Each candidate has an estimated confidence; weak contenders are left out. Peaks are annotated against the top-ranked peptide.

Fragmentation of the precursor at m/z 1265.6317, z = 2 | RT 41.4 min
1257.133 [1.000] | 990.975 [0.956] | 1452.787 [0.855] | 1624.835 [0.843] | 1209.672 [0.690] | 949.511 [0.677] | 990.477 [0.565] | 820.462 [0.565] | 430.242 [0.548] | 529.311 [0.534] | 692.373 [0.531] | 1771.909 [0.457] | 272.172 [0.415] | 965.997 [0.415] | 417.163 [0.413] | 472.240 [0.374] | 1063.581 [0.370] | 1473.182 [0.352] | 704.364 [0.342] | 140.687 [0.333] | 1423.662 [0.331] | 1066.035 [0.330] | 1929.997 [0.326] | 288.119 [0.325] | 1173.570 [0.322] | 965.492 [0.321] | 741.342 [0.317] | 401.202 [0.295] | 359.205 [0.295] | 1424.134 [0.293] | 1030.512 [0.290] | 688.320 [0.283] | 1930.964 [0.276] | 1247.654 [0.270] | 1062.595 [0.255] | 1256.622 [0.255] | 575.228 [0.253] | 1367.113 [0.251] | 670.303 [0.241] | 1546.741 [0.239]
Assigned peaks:
272.172	y2 +PR
359.205	y3 +S
430.242	y4 +A
529.311	y5 +V
692.373	y6 +Y
820.462	y7 +K
949.511	y8 +E
1062.595	y9 +I
1209.672	y10 +F
1452.787	y13 +GSV
1624.835	y15 +GD
1771.909	y16 +F
965.492	y18²⁺ +SA
1173.570	y22²⁺
401.202	b4
472.240	b5 +A
688.320	b7 +ES
670.303	b7-H2O
741.342	b8-H2O
1256.622	precursor-H2O²⁺
288.119	internal SEA
417.163	internal SEAE
965.997	y18²⁺+i
Interpretation: AISEAESAFGDGSVFIEKYVASPR - very high, 99%
Molecular formula: C113H172N28O38
Precursor mass error: +4.0 ppm
Share of listed intensity explained: 60%
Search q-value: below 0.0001
Source protein: Pyruvate carboxylase (Celly_2420, F0RHH1)
Stretches of unproven order: A1-I2, S3-E4, G10-D11, G12-V14, P23-R24

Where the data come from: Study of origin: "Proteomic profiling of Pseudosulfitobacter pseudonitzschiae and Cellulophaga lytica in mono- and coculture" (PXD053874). The study covers Cellulophaga lytica and Pseudosulfitobacter pseudonitzschiae. Conditions of this sample: material: cells from agar colonies; medium: RMAR agar (1.2% agar). The digest was prepared with trypsin. Setup: Orbitrap Exploris 480, HCD.